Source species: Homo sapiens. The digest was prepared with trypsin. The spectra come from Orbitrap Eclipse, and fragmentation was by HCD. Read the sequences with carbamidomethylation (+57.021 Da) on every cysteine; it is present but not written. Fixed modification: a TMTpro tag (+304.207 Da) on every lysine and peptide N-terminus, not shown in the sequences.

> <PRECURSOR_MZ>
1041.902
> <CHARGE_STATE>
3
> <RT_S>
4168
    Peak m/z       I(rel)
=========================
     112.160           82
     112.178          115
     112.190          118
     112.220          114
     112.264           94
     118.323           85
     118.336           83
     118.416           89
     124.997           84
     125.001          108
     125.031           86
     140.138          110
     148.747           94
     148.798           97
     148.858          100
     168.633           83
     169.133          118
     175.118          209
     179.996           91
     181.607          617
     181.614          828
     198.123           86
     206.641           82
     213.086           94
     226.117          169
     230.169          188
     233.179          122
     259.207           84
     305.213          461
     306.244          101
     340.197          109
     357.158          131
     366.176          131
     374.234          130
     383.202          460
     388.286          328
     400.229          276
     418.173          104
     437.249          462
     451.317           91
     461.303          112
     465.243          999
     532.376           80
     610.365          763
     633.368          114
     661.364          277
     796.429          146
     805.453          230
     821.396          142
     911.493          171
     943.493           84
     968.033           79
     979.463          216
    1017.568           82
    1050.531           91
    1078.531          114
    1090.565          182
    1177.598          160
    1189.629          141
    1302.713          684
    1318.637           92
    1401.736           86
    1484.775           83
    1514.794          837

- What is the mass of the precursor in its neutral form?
  3122.684 Da, where the mass equals 3 times (m/z − 1.00728).

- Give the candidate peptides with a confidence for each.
  CPVCTGVVKPDIVFFGEPLPQR (99%)

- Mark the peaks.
  y1 175.12, internal PQ-CO 198.12, internal PD 213.09, internal PQ 226.12, intact tag 305.21, internal PVC 357.16, y3-NH3 383.20, y3 400.23, internal VCTG 418.17, a1 437.25, b1 465.24, internal VK 532.38, y5 610.37, a3 633.37, b3 661.36, y7 796.43, b9^2 805.45, b4 821.40, b11^2 911.49, y8 943.49, b12^2 968.03, b6 979.46, b13^2 1017.57, a7 1050.53, b7 1078.53, y9 1090.57, b8 1177.60, y10 1189.63, y11 1302.71, y13 1514.79